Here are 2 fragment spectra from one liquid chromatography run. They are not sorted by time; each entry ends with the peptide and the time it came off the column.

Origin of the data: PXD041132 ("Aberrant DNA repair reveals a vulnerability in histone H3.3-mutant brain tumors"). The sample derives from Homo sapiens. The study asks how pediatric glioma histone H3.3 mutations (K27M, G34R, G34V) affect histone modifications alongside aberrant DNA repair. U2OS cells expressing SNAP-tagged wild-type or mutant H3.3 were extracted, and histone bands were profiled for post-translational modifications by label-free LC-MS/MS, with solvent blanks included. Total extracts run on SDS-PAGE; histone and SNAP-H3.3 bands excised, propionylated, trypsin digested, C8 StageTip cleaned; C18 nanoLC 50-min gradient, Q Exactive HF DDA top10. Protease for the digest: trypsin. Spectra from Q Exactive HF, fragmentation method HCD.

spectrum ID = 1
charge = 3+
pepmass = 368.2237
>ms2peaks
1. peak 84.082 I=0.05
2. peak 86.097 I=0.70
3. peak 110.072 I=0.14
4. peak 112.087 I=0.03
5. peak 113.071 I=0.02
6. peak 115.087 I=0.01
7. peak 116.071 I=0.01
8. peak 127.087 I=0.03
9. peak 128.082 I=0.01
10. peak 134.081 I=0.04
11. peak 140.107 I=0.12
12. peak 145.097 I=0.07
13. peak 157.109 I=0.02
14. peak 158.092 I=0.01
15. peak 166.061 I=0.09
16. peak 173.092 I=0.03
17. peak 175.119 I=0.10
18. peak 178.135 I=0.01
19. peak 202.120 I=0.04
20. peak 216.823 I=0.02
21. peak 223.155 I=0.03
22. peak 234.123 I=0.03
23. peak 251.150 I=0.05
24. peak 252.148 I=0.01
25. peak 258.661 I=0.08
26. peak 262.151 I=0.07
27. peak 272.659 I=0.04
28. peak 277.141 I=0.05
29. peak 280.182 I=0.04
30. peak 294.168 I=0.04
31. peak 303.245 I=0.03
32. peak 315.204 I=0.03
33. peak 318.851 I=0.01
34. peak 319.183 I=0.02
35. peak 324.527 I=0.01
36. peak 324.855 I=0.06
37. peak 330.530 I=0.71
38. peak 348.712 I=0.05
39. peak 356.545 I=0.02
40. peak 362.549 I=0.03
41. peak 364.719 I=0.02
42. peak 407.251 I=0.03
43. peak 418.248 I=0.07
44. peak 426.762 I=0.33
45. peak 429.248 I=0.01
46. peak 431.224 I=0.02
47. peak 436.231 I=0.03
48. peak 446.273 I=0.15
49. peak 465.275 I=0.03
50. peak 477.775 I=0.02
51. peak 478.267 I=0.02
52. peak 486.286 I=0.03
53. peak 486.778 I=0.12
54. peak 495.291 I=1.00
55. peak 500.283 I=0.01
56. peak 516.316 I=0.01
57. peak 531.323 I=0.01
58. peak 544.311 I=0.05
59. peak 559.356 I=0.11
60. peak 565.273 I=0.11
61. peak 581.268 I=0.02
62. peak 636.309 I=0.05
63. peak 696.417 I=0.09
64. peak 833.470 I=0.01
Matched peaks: 495.291: y7(2+) | 330.530: y7(3+) | 86.097: L/I immonium | 426.762: y6(2+) | 446.273: y3 | 110.072: H immonium | 486.778: y7-NH3(2+) | 559.356: y4 | 175.119: y1 | 696.417: y5 | 262.151: y2 | 418.248: y6-NH3(2+) | 251.150: b2 | 348.712: y5(2+) | 544.311: b4 | 294.168: internal HR | 280.182: y4(2+) | 272.659: b4(2+) | 407.251: b3 | 362.549: precursor-NH3(3+) | 223.155: a2 | 112.087: R-NH3 immonium | 486.286: y7-H2O(2+) | 157.109: y1-H2O | 431.224: internal HRH | 158.092: y1-NH3 | 429.248: y3-NH3 | 516.316: a4
Best match: IHRHLK(prop)SR
Confidence: high, 90%
Elution time: 27.9 minutes

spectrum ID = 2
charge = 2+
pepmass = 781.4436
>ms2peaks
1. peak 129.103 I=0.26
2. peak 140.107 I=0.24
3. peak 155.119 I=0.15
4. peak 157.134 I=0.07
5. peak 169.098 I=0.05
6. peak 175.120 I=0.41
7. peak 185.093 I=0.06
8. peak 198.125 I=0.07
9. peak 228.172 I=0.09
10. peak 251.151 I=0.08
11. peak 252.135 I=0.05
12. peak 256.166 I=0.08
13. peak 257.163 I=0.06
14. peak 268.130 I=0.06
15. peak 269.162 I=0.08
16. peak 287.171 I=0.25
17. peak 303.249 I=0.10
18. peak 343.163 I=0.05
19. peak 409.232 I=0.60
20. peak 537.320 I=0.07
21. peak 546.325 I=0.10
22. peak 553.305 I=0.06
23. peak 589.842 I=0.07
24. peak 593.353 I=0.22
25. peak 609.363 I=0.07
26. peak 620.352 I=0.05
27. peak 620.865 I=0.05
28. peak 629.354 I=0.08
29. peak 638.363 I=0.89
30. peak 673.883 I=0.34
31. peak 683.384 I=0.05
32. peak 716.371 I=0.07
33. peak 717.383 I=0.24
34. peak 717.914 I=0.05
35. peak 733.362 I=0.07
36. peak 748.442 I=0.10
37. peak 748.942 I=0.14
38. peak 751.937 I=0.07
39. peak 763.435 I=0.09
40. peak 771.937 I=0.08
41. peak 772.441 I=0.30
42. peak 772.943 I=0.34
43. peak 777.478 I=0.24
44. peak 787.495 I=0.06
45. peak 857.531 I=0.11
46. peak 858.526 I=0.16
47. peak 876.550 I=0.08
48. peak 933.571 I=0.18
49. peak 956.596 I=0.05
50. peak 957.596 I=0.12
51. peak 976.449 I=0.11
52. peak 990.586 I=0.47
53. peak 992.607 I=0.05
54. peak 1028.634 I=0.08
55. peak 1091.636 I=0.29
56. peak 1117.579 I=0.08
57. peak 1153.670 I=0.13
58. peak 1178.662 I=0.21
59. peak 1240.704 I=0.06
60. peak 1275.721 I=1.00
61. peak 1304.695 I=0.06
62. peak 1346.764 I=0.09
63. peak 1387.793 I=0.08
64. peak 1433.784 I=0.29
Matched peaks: 1275.721: y11 | 638.363: y11(2+) | 409.232: y3 | 990.586: y8 | 175.120: y1 | 772.943: precursor-NH3(2+) | 673.883: y12(2+) | 772.441: precursor-H2O(2+) | 1433.784: y13 | 1091.636: y9 | 287.171: b3 | 777.478: y5 | 717.383: y13(2+) | 593.353: y4 | 1178.662: y10 | 933.571: y7 | 1153.670: b11 | 546.325: y9(2+) | 1346.764: y12 | 269.162: b3-H2O | 876.550: y6 | 1387.793: b13 | 629.354: y11-H2O(2+) | 198.125: b2-H2O | 589.842: y10(2+) | 537.320: y9-H2O(2+) | 185.093: internal PS | 343.163: internal SAPS | 169.098: internal AP
Best match: KSAPSTGGVK(prop)K(prop)PHR
Confidence: high, 90%
Elution time: 33.0 minutes